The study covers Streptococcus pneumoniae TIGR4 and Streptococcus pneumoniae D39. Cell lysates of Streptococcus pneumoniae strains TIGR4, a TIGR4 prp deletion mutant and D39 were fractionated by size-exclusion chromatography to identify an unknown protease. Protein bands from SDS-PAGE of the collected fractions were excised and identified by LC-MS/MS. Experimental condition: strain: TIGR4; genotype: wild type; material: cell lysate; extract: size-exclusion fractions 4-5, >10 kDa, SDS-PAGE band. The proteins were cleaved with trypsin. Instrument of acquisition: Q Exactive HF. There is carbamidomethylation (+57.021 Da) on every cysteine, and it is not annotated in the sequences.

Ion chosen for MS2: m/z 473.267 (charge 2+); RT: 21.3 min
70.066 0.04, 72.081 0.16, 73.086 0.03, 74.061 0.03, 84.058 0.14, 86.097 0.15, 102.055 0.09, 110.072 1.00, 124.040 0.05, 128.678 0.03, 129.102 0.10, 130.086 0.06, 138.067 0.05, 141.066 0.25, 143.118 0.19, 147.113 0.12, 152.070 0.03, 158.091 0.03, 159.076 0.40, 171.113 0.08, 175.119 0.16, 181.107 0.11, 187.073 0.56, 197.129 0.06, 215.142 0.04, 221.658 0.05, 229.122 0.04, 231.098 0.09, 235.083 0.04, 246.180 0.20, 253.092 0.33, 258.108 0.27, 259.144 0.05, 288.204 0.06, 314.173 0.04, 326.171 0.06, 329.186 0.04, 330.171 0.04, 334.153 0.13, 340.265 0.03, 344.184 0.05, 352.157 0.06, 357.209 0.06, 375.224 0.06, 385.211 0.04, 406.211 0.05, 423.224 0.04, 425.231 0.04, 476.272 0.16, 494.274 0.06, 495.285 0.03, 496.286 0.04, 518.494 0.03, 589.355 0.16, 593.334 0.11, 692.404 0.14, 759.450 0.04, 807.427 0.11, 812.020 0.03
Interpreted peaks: 147.113 = y1; 246.180 = y2; 375.224 = y3; 476.272 = y4; 589.355 = y5; 187.073 = b2; 258.108 = b3; 129.102 = y1-H2O; 130.086 = y1-NH3; 357.209 = y3-H2O; 159.076 = a2; 326.171 = internal-ITE-H2O; 344.184 = internal-ITE; 72.081 = immonium V; 74.061 = immonium T; 86.097 = immonium L/I; 102.055 = immonium E; 73.086 = immonium V 13C
Putative IDs:
1) GEAVITEVK	0.99
PTMs: none
Molecular formula: C41H72N10O15
Intensity explained: 40%
Bond coverage: 7 of 8
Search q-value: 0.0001
Protein: DNA-directed RNA polymerase subunit beta' (rpoC, Q04IK7)
Species: Streptococcus pneumoniae
Stretches of unproven order: G1-E2